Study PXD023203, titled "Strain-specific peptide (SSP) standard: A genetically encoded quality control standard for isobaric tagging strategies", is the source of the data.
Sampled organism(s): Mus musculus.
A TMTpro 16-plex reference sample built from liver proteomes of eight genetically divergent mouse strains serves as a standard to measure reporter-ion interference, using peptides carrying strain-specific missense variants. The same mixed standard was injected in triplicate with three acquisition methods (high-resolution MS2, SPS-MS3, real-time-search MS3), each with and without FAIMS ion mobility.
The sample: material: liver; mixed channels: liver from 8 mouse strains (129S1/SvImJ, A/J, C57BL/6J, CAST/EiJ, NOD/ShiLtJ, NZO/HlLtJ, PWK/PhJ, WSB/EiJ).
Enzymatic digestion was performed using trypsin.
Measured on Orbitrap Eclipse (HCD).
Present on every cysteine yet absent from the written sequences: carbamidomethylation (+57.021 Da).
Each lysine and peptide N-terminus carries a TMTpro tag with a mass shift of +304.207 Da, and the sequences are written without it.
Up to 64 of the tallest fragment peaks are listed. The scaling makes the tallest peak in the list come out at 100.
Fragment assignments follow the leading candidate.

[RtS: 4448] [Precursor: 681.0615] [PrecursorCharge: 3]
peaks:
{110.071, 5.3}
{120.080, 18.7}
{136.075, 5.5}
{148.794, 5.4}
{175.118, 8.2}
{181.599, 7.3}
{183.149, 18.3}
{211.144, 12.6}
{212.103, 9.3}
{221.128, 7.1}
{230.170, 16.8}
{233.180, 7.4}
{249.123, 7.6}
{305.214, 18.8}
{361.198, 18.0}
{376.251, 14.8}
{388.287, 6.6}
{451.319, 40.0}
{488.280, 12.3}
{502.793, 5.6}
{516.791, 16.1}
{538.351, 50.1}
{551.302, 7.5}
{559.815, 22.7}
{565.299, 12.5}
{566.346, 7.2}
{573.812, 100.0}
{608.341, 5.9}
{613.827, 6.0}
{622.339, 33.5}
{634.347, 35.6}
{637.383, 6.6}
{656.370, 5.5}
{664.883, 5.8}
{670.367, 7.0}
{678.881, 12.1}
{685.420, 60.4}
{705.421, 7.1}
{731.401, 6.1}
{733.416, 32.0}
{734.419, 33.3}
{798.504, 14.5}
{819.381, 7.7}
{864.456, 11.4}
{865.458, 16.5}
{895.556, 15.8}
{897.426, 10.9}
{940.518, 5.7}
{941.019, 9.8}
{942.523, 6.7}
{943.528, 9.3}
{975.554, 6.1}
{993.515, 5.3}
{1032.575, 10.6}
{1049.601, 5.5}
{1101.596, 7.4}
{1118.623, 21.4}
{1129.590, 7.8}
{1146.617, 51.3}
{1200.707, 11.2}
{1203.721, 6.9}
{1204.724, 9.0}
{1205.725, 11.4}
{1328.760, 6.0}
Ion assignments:
y1 +K	451.319
y2 +S	538.351
y3 +F	685.420
y4 +L	798.504
y5 +P	895.556
b6	975.554
b6^2	488.280
b7 +G	1032.575
b7^2	516.791
b8 +N	1146.617
b8^2	573.812
b9^2 +P	622.339
b10^2 +L	678.881
y7-NH3	1049.601
b4-NH3	731.401
b8-NH3	1129.590
b8-NH3^2	565.299
b9-NH3^2	613.827
b10-NH3^2	670.367
a8	1118.623
internal-PL-CO	183.149
internal-PL	211.144
internal-NP	212.103
imm. F	120.080
tag ion	305.214
Proposed sequence: RAESLNGNPLFSK, probability 0.98
Mods: only the fixed ones; Chemical formula: C78[13C]14H151N21[15N]4O26; Precursor mass error: +0.7 ppm; Intensity explained: 57%; Cleavages seen: 7 of 12; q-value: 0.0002; Neutral mass: 2040.163 Da; Residues the ladder does not order: R1-N6